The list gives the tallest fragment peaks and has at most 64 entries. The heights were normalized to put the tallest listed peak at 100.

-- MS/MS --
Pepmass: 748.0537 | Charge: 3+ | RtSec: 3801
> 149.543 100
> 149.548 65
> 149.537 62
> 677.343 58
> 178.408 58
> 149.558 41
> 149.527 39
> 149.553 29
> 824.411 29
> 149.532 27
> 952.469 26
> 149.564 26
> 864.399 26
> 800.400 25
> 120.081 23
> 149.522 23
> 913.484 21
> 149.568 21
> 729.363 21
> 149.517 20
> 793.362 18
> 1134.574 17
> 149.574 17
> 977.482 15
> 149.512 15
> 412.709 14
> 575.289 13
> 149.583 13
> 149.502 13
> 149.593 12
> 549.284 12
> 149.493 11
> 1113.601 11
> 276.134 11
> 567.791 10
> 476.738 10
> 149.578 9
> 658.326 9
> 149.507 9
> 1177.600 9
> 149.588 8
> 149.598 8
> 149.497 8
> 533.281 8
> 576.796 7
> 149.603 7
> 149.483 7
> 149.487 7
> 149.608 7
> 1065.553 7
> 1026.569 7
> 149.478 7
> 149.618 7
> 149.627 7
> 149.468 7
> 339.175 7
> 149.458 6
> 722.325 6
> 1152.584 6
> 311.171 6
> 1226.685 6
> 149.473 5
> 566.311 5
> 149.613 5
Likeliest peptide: [+304.2071]-EDQFQLSLLAAM[+15.9949]GNTQR (prob. 99%)
Elemental formula: C89[13C]7H157N25[15N]2O32S; Theoretical neutral mass: 2241.1384 Da; Precursor error: +0.4 ppm; Share of listed intensity explained: 32%; Backbone bonds with an ion: 11 of 16; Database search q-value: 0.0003; Source protein: Coatomer subunit beta (COPB1, P53618); Position in protein: 686-702; Neutral mass: 2241.139 Da; Residues whose order the peaks leave open: E1-D2, G13-R17
Peak annotations:
120.081	Imm-F
549.284	b2
575.289	y5
658.326	y6-CH4SO
677.343	b3
722.325	y6
729.363	y7-CH4SO
793.362	y7
800.400	y8-CH4SO
824.411	b4
864.399	y8
913.484	y9-CH4SO
952.469	b5
977.482	y9
1026.569	y10-CH4SO
1065.553	b6
1113.601	y11-CH4SO
1134.574	b7-H2O
1152.584	b7
1177.600	y11
1226.685	y12-CH4SO

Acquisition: This sample is of Homo sapiens origin. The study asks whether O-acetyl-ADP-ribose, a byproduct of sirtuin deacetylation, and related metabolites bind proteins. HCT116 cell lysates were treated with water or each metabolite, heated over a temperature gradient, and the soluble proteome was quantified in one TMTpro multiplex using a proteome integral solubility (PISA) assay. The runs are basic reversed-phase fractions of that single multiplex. Recorded for this sample: strain: HCT116; material: cell lysate; extract: soluble fraction after 48-58 °C heat gradient; multiplexed treatments: water control, O-acetyl-ADP-ribose, ADP-ribose, nicotinamide, NAD, AMP (1 mM each). Peptides were produced with trypsin as the protease. The instrument was Orbitrap Fusion Lumos, and the fragmentation method was HCD.